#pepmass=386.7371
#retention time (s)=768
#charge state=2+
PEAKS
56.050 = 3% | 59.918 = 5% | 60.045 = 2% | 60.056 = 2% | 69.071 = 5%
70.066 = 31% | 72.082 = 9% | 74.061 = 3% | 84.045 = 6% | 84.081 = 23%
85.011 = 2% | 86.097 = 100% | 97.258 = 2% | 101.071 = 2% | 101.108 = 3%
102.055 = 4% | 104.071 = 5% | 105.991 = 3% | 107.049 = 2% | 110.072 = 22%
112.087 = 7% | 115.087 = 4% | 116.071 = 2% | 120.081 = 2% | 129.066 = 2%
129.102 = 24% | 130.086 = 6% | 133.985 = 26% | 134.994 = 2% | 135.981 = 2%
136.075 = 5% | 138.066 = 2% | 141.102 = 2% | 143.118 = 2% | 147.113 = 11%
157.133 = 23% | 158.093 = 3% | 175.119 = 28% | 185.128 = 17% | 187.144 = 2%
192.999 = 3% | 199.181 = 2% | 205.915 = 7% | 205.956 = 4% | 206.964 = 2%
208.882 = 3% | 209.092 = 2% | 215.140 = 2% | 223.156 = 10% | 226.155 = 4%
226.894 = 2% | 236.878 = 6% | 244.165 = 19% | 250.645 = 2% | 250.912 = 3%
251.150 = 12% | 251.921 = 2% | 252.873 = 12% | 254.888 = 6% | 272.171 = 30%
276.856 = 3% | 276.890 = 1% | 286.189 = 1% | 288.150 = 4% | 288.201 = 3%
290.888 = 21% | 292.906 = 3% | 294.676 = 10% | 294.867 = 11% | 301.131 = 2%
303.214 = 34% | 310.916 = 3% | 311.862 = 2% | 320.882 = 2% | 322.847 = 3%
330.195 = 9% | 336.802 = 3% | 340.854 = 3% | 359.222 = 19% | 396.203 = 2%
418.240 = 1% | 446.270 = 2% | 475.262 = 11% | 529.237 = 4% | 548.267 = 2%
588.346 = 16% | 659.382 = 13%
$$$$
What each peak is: 175.119 = y1 | 303.214 = y2 | 418.240 = y3 | 475.262 = y4 | 588.346 = y5 | 294.676 = y5^2 | 659.382 = y6 | 330.195 = y6^2 | 185.128 = b2 | 158.093 = y1-NH3 | 286.189 = y2-NH3 | 157.133 = a2 | 84.081 = Imm-K-NH3 | 86.097 = Imm-L/I | 101.108 = Imm-K | 112.087 = Imm-R-NH3
Top hit: LALGDKR, probability 0.99
Explained intensity: 42%
Bond coverage: 6 of 6
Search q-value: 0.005
Observed mass: 771.460 Da

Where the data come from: Digest: trypsin. Peptides were fragmented with HCD.